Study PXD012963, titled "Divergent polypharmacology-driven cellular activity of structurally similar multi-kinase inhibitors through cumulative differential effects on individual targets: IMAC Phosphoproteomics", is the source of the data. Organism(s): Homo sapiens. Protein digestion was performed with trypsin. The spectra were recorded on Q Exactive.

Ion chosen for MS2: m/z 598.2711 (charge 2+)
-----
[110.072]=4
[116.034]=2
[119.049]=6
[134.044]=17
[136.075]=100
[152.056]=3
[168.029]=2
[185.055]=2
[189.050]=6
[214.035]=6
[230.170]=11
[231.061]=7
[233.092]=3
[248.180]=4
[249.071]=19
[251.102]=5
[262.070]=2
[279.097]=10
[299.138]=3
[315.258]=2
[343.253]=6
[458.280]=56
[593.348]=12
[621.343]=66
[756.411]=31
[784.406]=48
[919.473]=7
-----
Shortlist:
1. [TMT6plex]-LDYYYDD | confident, 99%
PTMs: a TMT 6/10/11-plex tag on the N-terminus | Matched intensity: 89% | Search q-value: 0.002 | Observed mass: 1194.528 Da
Identified fragments:
116.034 → y1-H2O
134.044 → y1
136.075 → immonium Y
230.170 → tag ion
231.061 → y2-H2O
249.071 → y2
251.102 → int DY-CO
279.097 → int DY
315.258 → a1
343.253 → b1
458.280 → b2
593.348 → a3
621.343 → b3
756.411 → a4
784.406 → b4